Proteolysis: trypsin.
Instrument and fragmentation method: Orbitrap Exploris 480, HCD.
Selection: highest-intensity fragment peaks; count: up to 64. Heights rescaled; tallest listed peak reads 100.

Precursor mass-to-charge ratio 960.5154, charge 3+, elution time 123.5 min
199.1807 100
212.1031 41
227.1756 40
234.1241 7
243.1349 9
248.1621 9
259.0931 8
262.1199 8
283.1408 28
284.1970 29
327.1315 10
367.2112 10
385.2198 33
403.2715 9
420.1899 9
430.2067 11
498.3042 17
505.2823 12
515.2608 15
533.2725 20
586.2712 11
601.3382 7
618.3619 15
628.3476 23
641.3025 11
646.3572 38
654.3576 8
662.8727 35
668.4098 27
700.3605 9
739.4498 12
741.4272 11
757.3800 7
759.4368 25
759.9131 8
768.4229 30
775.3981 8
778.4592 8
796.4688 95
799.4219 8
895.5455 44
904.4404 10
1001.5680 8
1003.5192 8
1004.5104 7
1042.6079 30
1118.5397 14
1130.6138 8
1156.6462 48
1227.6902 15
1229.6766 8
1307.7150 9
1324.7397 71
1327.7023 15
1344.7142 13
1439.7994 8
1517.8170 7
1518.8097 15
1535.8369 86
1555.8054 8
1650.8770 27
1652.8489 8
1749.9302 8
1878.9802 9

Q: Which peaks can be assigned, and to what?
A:
248.1621 y2 +TK
385.2198 y3 +H
498.3042 y4 +I
668.4098 y6 +GI
739.4498 y7 +A
796.4688 y8 +G
895.5455 y9 +V
1042.6079 y10 +F
1156.6462 y11 +N
1227.6902 y12 +A
1324.7397 y13 +P
662.8727 y13^2
1535.8369 y15 +PN
768.4229 y15^2
1650.8770 y16 +D
1749.9302 y17 +V
1878.9802 y18 +E
1004.5104 y19^2 +E
227.1756 b2 +II
284.1970 b3 +G
646.3572 b7
759.4368 b8 +L
1001.5680 b10 +LE
1130.6138 b11 +E
1229.6766 b12 +V
1344.7142 b13 +D
1555.8054 b15 +PN
1652.8489 b16 +P
367.2112 y3-18
778.4592 y8-18
1307.7150 y13-17
654.3576 y13-17^2
1517.8170 y15-18
1518.8097 y15-17
759.9131 y15-17^2
628.3476 b7-18
741.4272 b8-18
199.1807 a2
618.3619 a7
212.1031 int(PN)
234.1241 int(NF-28)
243.1349 int(LE)
259.0931 int(EE)
262.1199 int(NF)
283.1408 int(NPA)
327.1315 int(DPN)
430.2067 int(PANF)
641.3025 int(PNPANF)

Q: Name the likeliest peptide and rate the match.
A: IIGFGSALLEEVDPNPANFVGAGIIHTK (secure, 99%)

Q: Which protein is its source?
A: AP-2 complex subunit alpha-2 (Ap2a2, P17427), residues 869 to 896.

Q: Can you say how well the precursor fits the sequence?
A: +0.5 ppm, based on a calculated m/z of 960.5149.